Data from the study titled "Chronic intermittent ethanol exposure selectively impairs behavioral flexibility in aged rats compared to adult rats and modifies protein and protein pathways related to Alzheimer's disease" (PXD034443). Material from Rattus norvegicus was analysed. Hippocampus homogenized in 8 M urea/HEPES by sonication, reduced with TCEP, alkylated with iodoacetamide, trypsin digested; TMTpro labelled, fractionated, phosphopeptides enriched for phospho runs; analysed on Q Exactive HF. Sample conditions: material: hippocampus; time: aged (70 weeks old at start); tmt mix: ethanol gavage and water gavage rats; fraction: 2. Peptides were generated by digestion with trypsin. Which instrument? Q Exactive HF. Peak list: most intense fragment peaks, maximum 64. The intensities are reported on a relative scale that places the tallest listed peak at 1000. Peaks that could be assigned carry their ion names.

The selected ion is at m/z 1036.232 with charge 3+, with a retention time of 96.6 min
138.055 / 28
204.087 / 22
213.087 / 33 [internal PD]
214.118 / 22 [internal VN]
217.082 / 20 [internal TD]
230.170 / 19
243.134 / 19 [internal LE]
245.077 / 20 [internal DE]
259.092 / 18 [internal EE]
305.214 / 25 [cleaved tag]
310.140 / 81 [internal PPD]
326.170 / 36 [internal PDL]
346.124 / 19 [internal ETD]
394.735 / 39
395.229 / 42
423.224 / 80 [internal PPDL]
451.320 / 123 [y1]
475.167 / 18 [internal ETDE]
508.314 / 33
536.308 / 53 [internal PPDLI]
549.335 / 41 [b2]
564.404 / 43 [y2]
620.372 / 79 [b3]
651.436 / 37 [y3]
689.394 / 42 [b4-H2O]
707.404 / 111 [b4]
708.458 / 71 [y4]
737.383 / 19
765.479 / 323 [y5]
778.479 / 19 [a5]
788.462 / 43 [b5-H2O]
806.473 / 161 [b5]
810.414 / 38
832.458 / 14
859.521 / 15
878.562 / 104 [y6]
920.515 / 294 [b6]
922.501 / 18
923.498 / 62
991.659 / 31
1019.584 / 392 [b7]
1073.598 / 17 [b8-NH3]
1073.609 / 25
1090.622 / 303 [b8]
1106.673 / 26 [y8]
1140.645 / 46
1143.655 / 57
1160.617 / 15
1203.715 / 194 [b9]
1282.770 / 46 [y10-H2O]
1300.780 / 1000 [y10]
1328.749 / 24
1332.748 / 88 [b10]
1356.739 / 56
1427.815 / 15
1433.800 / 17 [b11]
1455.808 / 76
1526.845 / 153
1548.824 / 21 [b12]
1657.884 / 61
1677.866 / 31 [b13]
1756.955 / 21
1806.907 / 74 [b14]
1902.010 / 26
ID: (tmtpro)-PFASVNVALETDEEPPDLIGGSIK(tmtpro)
Confidence: almost certain
Other possibilities: none close
Bonds covered: 20 of 23
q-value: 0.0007
Protein's organism: Rattus norvegicus